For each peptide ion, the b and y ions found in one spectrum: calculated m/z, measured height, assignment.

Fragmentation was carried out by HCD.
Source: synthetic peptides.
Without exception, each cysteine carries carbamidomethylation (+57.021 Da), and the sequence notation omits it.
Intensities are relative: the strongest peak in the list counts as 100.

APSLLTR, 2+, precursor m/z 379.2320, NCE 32
ion 169.097: 12.0 = b2, ion 175.119: 20.0 = y1, ion 256.129: 3.0 = b3
ion 276.167: 8.0 = y2, ion 343.713: 29.0 = y6^2, ion 389.251: 25.0 = y3
ion 502.335: 29.0 = y4, ion 589.367: 100.0 = y5, ion 686.420: 12.0 = y6

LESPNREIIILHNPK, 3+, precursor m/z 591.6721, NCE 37
ion 147.113: 48.9 = y1, ion 243.134: 100.0 = b2, ion 244.166: 75.5 = y2
ion 304.679: 6.7 = y5^2, ion 358.208: 66.7 = y3, ion 470.248: 13.3 = b8^2
ion 495.267: 50.0 = y4, ion 608.352: 55.6 = y5, ion 697.363: 25.6 = b6
ion 721.436: 48.9 = y6, ion 722.425: 36.7 = y12^2, ion 765.941: 80.0 = y13^2
ion 826.405: 42.2 = b7, ion 830.462: 40.0 = y14^2, ion 834.520: 20.0 = y7
ion 939.489: 57.8 = b8, ion 1052.573: 41.1 = b9, ion 1165.658: 30.0 = b10

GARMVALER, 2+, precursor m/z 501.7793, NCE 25
ion 129.066: 9.0 = b2, ion 175.119: 91.0 = y1, ion 285.167: 18.0 = b3
ion 304.162: 6.0 = y2, ion 350.202: 19.0 = b7^2, ion 414.723: 3.0 = b8^2
ion 416.207: 3.0 = b4, ion 417.246: 8.0 = y3, ion 437.750: 4.0 = y7^2
ion 488.283: 23.0 = y4, ion 515.276: 9.0 = b5, ion 586.313: 11.0 = b6
ion 587.351: 15.0 = y5, ion 699.397: 30.0 = b7, ion 718.392: 30.0 = y6
ion 828.440: 100.0 = b8

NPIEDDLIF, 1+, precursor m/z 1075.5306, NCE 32
ion 212.103: 23.0 = b2, ion 325.187: 75.0 = b3, ion 454.230: 33.0 = b4
ion 569.257: 15.0 = b5, ion 684.284: 100.0 = b6, ion 797.368: 46.0 = b7
ion 910.452: 7.0 = b8

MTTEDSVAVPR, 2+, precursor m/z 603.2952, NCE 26
ion 175.119: 8.0 = y1, ion 233.095: 30.0 = b2, ion 272.172: 64.0 = y2
ion 334.143: 4.0 = b3, ion 371.240: 18.0 = y3, ion 442.277: 42.0 = y4
ion 463.186: 6.0 = b4, ion 487.251: 7.0 = y9^2, ion 537.775: 9.0 = y10^2
ion 541.346: 17.0 = y5, ion 578.213: 6.0 = b5, ion 628.378: 26.0 = y6
ion 743.405: 58.0 = y7, ion 835.350: 6.0 = b8, ion 872.447: 45.0 = y8
ion 934.419: 5.0 = b9, ion 973.495: 100.0 = y9, ion 1074.543: 25.0 = y10

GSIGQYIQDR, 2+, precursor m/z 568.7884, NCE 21
ion 145.061: 5.0 = b2, ion 175.119: 8.0 = y1, ion 258.145: 7.0 = b3
ion 290.146: 9.0 = y2, ion 315.166: 8.0 = b4, ion 411.709: 4.0 = y6^2
ion 418.204: 24.0 = y3, ion 440.220: 10.0 = y7^2, ion 443.225: 15.0 = b5
ion 496.762: 42.0 = y8^2, ion 531.289: 33.0 = y4, ion 606.288: 8.0 = b6
ion 694.352: 59.0 = y5, ion 719.372: 5.0 = b7, ion 822.410: 30.0 = y6
ion 879.432: 100.0 = y7

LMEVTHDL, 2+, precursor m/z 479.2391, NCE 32
ion 132.102: 10.0 = y1, ion 245.132: 32.0 = b2, ion 247.129: 4.0 = y2
ion 374.174: 8.0 = b3, ion 384.188: 100.0 = y3, ion 485.235: 62.0 = y4
ion 584.304: 33.0 = y5, ion 713.346: 87.0 = y6, ion 826.376: 4.0 = b7
ion 844.387: 49.0 = y7

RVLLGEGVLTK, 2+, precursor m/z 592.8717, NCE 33
ion 147.113: 51.0 = y1, ion 248.160: 90.0 = y2, ion 256.177: 2.0 = b2
ion 270.187: 2.0 = b5^2, ion 334.708: 6.0 = b6^2, ion 361.245: 29.0 = y3
ion 363.219: 13.0 = b7^2, ion 369.261: 5.0 = b3, ion 412.753: 6.0 = b8^2
ion 460.313: 3.0 = y4, ion 469.295: 2.0 = b9^2, ion 482.345: 10.0 = b4
ion 517.334: 8.0 = y5, ion 519.819: 10.0 = b10^2, ion 539.366: 7.0 = b5
ion 668.409: 21.0 = b6, ion 703.398: 5.0 = y7, ion 725.430: 79.0 = b7
ion 816.483: 3.0 = y8, ion 824.499: 100.0 = b8, ion 929.567: 2.0 = y9
ion 937.583: 59.0 = b9, ion 1028.635: 2.0 = y10, ion 1038.631: 18.0 = b10

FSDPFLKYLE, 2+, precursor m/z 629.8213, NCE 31
ion 148.060: 57.0 = y1, ion 235.108: 37.0 = b2, ion 261.145: 18.0 = y2
ion 350.135: 27.0 = b3, ion 447.187: 16.0 = b4, ion 455.258: 67.0 = y7^2
ion 552.303: 80.0 = y4, ion 594.256: 15.0 = b5, ion 665.387: 68.0 = y5
ion 707.340: 21.0 = b6, ion 812.455: 26.0 = y6, ion 909.508: 100.0 = y7
ion 998.498: 31.0 = b8, ion 1024.535: 17.0 = y8, ion 1111.582: 30.0 = b9

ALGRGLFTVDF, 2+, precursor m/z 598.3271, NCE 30
ion 166.086: 63.0 = y1, ion 185.128: 14.0 = b2, ion 242.150: 2.0 = b3
ion 281.113: 100.0 = y2, ion 358.216: 2.0 = b7^2, ion 380.182: 5.0 = y3
ion 398.251: 5.0 = b4, ion 408.740: 10.0 = b8^2, ion 455.272: 2.0 = b5
ion 458.274: 1.0 = b9^2, ion 481.229: 1.0 = y4, ion 515.788: 7.0 = b10^2
ion 568.357: 19.0 = b6, ion 715.425: 37.0 = b7, ion 816.473: 52.0 = b8
ion 915.541: 64.0 = b9, ion 1011.526: 11.0 = y9, ion 1030.568: 42.0 = b10

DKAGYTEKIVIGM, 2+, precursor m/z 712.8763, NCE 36
ion 150.058: 73.1 = y1, ion 207.080: 100.0 = y2, ion 244.129: 97.0 = b2
ion 315.166: 76.1 = b3, ion 320.164: 53.7 = y3, ion 372.188: 22.4 = b4
ion 419.232: 4.5 = y4, ion 447.222: 6.0 = b8^2, ion 503.764: 64.2 = b9^2
ion 535.251: 37.3 = b5, ion 553.298: 41.8 = b10^2, ion 609.840: 13.4 = b11^2
ion 636.299: 17.9 = b6, ion 638.351: 4.5 = b12^2, ion 655.363: 7.5 = y12^2
ion 660.411: 11.9 = y6, ion 765.341: 35.8 = b7, ion 789.454: 7.5 = y7
ion 890.502: 11.9 = y8, ion 893.436: 52.2 = b8, ion 1006.520: 41.8 = b9
ion 1053.565: 3.0 = y9, ion 1105.589: 55.2 = b10, ion 1110.586: 7.5 = y10
ion 1181.623: 9.0 = y11, ion 1218.673: 7.5 = b11